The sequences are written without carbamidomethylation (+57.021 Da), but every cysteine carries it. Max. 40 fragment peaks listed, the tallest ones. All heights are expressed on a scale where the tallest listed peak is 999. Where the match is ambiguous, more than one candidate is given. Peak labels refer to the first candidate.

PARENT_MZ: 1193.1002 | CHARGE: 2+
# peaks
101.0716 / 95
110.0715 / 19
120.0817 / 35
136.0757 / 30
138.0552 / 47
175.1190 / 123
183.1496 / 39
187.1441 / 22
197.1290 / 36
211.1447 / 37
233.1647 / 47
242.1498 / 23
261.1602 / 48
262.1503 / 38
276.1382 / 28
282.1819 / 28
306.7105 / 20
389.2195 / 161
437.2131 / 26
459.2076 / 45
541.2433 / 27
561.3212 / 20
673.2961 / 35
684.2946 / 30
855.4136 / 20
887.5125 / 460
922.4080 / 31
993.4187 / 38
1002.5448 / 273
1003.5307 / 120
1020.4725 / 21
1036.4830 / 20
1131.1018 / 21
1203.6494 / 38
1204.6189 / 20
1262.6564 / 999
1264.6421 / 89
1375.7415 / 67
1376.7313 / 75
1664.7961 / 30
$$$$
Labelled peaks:
101.0716: Imm-Q
120.0817: Imm-F
136.0757: Imm-Y
175.1190: y1+
183.1496: internal LP-CO
211.1447: internal LP
233.1647: a2+
242.1498: internal GAL
261.1602: b2+
282.1819: internal ALP
389.2195: b3+
561.3212: y4+
887.5125: y8+
1002.5448: y9+
1262.6564: y11+
1375.7415: y12+
Candidate: LFQYTDNGALPYN(deam)GGVLCLLR (90%)
Precursor error: +1.0 ppm | Bond coverage: 8 of 20 | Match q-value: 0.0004 | Species: Trypanosoma brucei | Residues the ladder does not order: L1-F2, Y4-A9, P11-Y12, G14-L17, C18-L20

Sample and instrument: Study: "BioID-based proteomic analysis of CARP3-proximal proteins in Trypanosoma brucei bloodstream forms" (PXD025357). Organism of origin: Trypanosoma brucei. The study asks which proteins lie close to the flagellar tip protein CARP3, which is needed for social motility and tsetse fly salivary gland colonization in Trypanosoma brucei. The sample: material: cells; time: bloodstream form. Digestion enzyme: trypsin. The mass spectrometer was Q Exactive. Fragment peaks have been charge-reduced to 1+ wherever their charge could be determined.